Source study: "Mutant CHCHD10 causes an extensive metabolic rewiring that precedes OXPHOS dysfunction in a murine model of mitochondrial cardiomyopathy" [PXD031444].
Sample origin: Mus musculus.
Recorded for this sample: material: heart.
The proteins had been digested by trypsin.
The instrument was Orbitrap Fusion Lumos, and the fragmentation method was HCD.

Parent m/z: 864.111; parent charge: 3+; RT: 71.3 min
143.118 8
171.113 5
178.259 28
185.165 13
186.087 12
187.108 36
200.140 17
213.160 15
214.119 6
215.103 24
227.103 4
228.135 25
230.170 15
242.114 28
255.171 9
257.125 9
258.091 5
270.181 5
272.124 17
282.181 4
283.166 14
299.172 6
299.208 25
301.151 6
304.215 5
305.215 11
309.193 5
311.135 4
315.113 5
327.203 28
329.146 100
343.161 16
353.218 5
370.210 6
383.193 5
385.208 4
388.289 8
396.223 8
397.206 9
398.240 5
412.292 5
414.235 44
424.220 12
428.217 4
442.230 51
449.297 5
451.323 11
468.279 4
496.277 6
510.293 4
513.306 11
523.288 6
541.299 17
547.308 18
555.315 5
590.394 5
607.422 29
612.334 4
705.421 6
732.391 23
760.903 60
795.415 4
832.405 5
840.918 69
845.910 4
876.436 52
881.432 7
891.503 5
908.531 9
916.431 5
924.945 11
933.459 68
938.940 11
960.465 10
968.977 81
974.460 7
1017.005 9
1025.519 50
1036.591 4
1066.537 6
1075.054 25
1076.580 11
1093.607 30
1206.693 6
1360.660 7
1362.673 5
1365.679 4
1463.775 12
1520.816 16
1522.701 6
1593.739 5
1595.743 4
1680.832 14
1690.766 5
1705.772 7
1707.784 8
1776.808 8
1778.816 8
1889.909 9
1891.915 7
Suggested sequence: DVGGIVLANAC[Carbamidomethyl]GPC[Carbamidomethyl]IGQWDRK[TMTpro] (almost certain, 99%)
Formula: C105[13C]7H181N31[15N]2O33S2; Calculated monoisotopic mass: 2589.3117 Da; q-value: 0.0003; Source protein: Aconitate hydratase, mitochondrial (Aco2, Q99KI0); Taxon: Mus musculus; Stretches of unproven order: D1-V2, P13-C14, W18-D19
Annotation: 329.146 = b4 | 968.977 = y14^2+ | 840.918 = y11^2+ | 933.459 = y13^2+ | 760.903 = y10^2+ | 876.436 = y12^2+ | 442.230 = b5 | 1025.519 = y15^2+ | 414.235 = a5 | 187.108 = a2 | 1093.607 = y6 | 607.422 = y2 | 327.203 = int(VGGI) | 1075.054 = y16^2+ | 228.135 = int(GGI) | 215.103 = b2 | 732.391 = y9^2+ | 547.308 = y6^2+ | 272.124 = b3 | 541.299 = b6 | 213.160 = int(IV) | 1680.832 = y11 | 185.165 = int(IV-CO) | 186.087 = int(AN) | 1463.775 = y9 | 424.220 = b5-H2O | 305.215 = cleaved tag | 513.306 = a6 | 924.945 = y13-NH3^2+ | 451.323 = y1 | 1076.580 = y6-NH3 | 960.465 = y14-NH3^2+ | 257.125 = int(ANA) | 1017.005 = y15-NH3^2+ | 908.531 = y4 | 143.118 = int(GI-CO) | 299.172 = int(LAN) | 1066.537 = y16-NH3^2+ | 370.210 = int(LANA) | 214.119 = int(VGG) | 705.421 = y3-NH3 | 301.151 = a4 | 1206.693 = y7 | 523.288 = b6-H2O | 171.113 = int(GI) | 398.240 = int(VLAN) | 891.503 = y4-NH3 | 270.181 = int(GIV) | 590.394 = y2-NH3 | 353.218 = y3-NH3^2+ | 832.405 = y11-NH3^2+ | 304.215 = y2^2+ | 258.091 = int(PC[Carbamidomethyl]) | 315.113 = int(C[Carbamidomethyl]GP) | 311.135 = b4-H2O | 1036.591 = y5